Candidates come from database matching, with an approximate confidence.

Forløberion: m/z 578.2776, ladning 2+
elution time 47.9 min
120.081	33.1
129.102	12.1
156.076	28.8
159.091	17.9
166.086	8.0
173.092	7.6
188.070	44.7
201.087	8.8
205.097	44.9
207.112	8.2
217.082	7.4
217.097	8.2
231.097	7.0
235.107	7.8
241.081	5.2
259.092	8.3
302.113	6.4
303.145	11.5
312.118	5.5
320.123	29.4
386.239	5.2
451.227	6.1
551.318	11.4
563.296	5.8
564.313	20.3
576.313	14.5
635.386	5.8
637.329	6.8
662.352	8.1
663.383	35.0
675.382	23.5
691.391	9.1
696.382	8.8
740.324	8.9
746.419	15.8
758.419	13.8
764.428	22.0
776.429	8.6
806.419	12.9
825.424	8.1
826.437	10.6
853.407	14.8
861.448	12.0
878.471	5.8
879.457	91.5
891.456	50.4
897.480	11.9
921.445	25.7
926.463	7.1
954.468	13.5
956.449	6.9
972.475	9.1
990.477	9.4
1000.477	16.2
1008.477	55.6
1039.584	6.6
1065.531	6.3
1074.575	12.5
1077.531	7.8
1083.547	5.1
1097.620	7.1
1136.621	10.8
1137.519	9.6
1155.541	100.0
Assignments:
  156.076 y1
  303.145 y2
  563.296 y4
  691.391 y5
  806.419 y6
  921.445 y7
  1008.477 y8
  235.107 b2
  740.324 b6
  853.407 b7
  1000.477 b8
  217.097 b2-H2O
  207.112 a2
  972.475 a8
  1155.541 p
  120.081 F immonium
Best match: FSDDKFIFH (confidence 0.99)
Mods: none
Cleavages seen: 8 of 8
Protein match: Alpha-fetoprotein (AFP, P02771)
Location: 526-534
Organism: Homo sapiens
Neutral mass: 1154.541 Da
Stretches of unproven order: none

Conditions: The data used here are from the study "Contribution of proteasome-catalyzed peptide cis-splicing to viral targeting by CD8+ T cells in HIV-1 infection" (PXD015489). The material is from Homo sapiens. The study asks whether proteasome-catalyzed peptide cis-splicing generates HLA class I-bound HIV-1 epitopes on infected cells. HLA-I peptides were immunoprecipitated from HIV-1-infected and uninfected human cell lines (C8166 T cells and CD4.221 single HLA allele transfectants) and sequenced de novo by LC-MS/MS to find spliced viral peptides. Cells lysed, HLA-I complexes immunoprecipitated with W6/32, peptides acid-eluted, RP-HPLC fractionated (odd/even pools without beta2-microglobulin), label-free LC-MS/MS on Orbitrap Fusion Lumos with de novo sequencing. Sample conditions: strain: C8166; material: T cell line cells; treatment: uninfected; extract: HLA class I-bound peptides (W6/32 immunoprecipitation). The peptides were measured without protease digestion. The spectra were recorded on Orbitrap Fusion Lumos.